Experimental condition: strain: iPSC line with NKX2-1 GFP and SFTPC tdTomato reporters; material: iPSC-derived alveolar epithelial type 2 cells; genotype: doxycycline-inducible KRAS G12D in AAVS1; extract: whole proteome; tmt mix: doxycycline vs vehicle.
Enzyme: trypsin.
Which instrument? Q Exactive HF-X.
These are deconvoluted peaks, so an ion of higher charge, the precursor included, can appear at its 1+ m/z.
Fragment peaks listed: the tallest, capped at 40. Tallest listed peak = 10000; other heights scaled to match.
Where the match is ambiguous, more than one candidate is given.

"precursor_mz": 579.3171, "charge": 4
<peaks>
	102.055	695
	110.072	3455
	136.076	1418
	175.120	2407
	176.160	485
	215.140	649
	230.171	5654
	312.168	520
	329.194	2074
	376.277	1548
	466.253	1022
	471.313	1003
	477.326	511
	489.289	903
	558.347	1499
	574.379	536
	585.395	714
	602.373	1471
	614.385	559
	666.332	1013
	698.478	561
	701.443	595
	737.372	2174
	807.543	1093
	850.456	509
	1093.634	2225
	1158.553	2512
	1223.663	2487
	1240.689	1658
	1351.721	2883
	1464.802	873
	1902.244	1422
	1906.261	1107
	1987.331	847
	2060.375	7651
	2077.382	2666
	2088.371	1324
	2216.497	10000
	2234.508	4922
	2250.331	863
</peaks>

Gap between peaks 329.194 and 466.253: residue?
The match is histidine (H): gap 137.059, residue mass 137.059.

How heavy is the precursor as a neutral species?
The m/z less the proton mass (1.00728), all multiplied by 4, is 2313.239 Da.

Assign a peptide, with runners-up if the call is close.
INK[+229.1629]LHSEGDQLLAAEHPGR
Probability correct: 99%
Could also be: n/a

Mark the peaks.
imm E = 102.055, imm H = 110.072, y1 = 175.120, intact tag = 230.171, y3-NH3 = 312.168, y3 = 329.194, y4 = 466.253, b3 = 585.395, y6 = 666.332, b4 = 698.478, y7 = 737.372, y8 = 850.456, b9 = 1223.663, b10 = 1351.721, b11 = 1464.802

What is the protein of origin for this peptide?
Periplakin (PPL, O60437), residues 270 to 288.

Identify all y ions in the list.
y1, y3, y4, y6, y7 and y8.

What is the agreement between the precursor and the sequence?
The m/z should be 579.3171 in theory, so the error is 0.0 ppm.

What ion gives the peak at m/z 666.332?
mz=666.332; ion=y6; description=the last 6 residues (AEHPGR), charge 1+